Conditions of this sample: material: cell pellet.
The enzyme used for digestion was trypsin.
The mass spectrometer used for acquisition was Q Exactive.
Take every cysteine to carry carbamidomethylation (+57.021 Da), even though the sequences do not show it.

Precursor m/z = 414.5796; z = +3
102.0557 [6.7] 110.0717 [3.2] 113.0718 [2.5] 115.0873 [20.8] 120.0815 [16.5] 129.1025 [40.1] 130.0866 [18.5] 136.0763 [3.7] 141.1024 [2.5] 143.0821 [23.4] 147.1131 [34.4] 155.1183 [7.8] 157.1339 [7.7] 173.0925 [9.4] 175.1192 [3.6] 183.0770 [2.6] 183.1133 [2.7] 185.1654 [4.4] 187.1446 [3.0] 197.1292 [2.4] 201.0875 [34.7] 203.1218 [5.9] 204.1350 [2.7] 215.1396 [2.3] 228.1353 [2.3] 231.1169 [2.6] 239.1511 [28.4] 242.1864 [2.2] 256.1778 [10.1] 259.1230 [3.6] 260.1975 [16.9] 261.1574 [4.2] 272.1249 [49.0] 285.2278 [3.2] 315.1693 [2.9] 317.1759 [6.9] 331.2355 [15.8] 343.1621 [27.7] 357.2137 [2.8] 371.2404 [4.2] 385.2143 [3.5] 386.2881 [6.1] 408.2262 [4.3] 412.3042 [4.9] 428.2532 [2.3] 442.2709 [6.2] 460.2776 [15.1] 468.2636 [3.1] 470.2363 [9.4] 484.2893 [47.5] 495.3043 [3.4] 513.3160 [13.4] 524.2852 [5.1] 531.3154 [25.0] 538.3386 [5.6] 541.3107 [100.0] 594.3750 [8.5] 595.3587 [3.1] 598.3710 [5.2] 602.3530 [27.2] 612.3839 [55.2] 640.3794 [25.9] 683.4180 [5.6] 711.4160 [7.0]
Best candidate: VRIDGVAAEAIK - 0.99
Mods: none
Chemical formula: C54H96N16O17
Backbone bonds with an ion: 9 of 11
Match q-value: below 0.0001
Observed mass: 1240.717 Da
Order not shown by the fragments: V1-R2, I3-D4
Fragment ions: Imm-E at 102.0557, int. AA-CO at 115.0873, y1-H2O+ at 129.1025, y1-NH3+ at 130.0866, int. AA at 143.0821, y1+ at 147.1131, int. AE-CO at 173.0925, int. AE-H2O at 183.0770, int. AE at 201.0875, int. GVA at 228.1353, b2-NH3+ at 239.1511, y2-H2O+ at 242.1864, b2+ at 256.1778, y2+ at 260.1975, int. DGV at 272.1249, y3+ at 331.2355, int. DGVA at 343.1621, y4-H2O+ at 442.2709, y4+ at 460.2776, b4+ at 484.2893, a5+ at 513.3160, b5-NH3+ at 524.2852, y5+ at 531.3154, b5+ at 541.3107, y6+ at 602.3530, a6+ at 612.3839, b6+ at 640.3794, a7+ at 683.4180, b7+ at 711.4160